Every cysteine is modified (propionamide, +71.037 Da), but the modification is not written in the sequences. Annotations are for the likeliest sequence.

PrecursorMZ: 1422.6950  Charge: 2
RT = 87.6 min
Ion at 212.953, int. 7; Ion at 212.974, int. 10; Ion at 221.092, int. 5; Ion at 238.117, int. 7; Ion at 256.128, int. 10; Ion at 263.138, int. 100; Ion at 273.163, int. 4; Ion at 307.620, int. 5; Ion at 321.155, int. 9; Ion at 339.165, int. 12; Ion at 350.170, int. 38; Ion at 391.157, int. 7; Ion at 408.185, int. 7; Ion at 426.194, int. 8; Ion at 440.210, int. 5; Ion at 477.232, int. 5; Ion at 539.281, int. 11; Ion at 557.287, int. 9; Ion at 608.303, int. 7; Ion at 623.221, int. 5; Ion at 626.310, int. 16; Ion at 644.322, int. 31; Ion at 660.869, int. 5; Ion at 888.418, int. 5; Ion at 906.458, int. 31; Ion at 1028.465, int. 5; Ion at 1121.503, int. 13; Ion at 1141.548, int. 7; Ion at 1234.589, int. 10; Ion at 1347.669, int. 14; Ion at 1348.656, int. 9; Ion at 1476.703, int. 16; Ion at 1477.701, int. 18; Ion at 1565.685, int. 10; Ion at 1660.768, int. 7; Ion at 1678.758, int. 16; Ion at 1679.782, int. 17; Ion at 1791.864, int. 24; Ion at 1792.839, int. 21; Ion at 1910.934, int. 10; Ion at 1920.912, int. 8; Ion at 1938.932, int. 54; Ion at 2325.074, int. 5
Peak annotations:
y_2: 263.14
y_3: 350.17
y_9: 906.46
b_9: 1121.50
b_10: 1234.59
b_11: 1347.67
b_12: 1476.70
b_14: 1678.76
b_15: 1791.86
b_16: 1938.93
b_14-H2O: 1660.77
b_16-H2O: 1920.91
a_16: 1910.93
int. PAS-H2O: 238.12
int. PAS: 256.13
int. FDQ: 391.16
b_12 M+1: 1477.70
Interpretation: LFDQFFGEHLLESDLFPASTSLSPF [90%]
Mods: none
Explained intensity: 61%
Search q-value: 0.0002
Residues whose order the peaks leave open: L1-H9, S13-D14, P17-L22, P24-F25

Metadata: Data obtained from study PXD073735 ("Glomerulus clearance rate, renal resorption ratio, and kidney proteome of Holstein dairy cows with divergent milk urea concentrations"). Sample source (organism): Bos taurus. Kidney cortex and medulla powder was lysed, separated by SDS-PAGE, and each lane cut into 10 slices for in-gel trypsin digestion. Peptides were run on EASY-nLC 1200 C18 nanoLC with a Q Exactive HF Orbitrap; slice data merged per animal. Sample conditions: strain: German Holstein; material: kidney cortex and medulla; medium: total mixed ration, 15% crude protein. The protease used was trypsin. The instrument in this experiment was Q Exactive HF.